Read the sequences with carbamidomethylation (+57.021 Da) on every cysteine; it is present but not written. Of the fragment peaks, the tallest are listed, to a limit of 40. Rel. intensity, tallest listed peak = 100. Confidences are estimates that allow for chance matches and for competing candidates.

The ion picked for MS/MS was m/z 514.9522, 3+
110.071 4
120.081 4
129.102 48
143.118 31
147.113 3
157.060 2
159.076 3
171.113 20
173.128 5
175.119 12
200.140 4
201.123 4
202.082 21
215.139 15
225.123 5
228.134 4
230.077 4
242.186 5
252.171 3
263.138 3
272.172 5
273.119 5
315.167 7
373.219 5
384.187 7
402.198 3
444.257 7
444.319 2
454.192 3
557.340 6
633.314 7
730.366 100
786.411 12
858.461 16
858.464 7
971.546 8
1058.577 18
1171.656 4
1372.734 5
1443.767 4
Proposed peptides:
#1 VASNLSLKPGQCLR, probability 99%
Modified residues: only the fixed ones
Formula: C65H115N21O20S
Precursor error: -0.0 ppm
Intensity explained: 66%
Cleavages seen: 9 of 13
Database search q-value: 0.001
Peptide ends: one end was not made by the enzyme
Order not shown by the fragments: S3-N4, G10-L13
Peak labels:
110.071 4 ?
120.081 4 ?
129.102 48 ?
143.118 31 a2
147.113 3 ?
157.060 2 ?
159.076 3 int AS
171.113 20 b2
173.128 5 int LS-CO
175.119 12 y1
200.140 4 int NL-CO
201.123 4 int LS
202.082 21 int SN
215.139 15 ?
225.123 5 ?
228.134 4 int NL
230.077 4 ?
242.186 5 int LK
252.171 3 ?
263.138 3 ?
272.172 5 ?
273.119 5 int ASN
315.167 7 int SNL
373.219 5 ?
384.187 7 ?
402.198 3 int SNLS
444.257 7 ?
444.319 2 ?
454.192 3 ?
557.340 6 ?
633.314 7 y5
730.366 100 y6
786.411 12 ?
858.461 16 y7
858.464 7 ?
971.546 8 y8
1058.577 18 y9
1171.656 4 y10
1372.734 5 y12
1443.767 4 y13

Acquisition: Sample origin: Canis lupus familiaris. The sample: strain: adipose-derived mesenchymal stem cells; material: secretome (conditioned culture medium); health: healthy donor; medium: serum-free DMEM low glucose, 48 h; extract: TCA/deoxycholate protein precipitation, trypsin digest. Protease used: trypsin. Run on Q Exactive Plus.